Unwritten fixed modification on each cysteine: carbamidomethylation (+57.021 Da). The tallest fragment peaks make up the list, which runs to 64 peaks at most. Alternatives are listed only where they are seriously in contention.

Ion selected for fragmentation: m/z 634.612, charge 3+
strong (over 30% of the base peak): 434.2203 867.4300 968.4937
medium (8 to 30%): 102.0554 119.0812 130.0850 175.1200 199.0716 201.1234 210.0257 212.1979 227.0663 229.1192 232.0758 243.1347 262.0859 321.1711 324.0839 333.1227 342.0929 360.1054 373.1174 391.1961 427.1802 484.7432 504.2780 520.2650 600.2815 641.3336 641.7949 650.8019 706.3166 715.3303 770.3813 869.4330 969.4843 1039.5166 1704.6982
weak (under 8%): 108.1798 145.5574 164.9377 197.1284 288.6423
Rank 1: EDDLETCATPEHLTDR
ID confidence: 99%
Alternatives: -
Elemental formula: C76H120N22O33S
Share of listed intensity explained: 76%
Bonds covered: 12 of 15
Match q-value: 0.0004
Precursor neutral mass: 1900.814 Da
Explained peaks: y7 (867.43), y7^2 (434.22), y8 (968.49), b3-H2O (342.09), y11^2 (650.80), y5 (641.33), y9 (1039.52), y1 (175.12), internal TCA (333.12), internal DL-CO (201.12), b3 (360.11), b2-H2O (227.07), y8^2 (484.74), y12-H2O^2 (706.32), y4 (504.28), internal CA (232.08), y3 (391.20), internal TC (262.09), y9^2 (520.27), y12^2 (715.33), y5^2 (321.17), internal DL (229.12), a1 (102.06), y10^2 (600.28), y6 (770.38), y11-H2O^2 (641.79), internal LE (243.13)

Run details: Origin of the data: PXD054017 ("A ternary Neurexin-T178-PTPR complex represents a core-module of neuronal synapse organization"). The study covers Mus musculus and Rattus norvegicus. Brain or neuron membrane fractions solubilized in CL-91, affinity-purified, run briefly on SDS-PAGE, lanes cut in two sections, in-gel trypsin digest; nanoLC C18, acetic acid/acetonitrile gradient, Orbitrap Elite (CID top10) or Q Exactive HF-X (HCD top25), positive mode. The protease here was trypsin.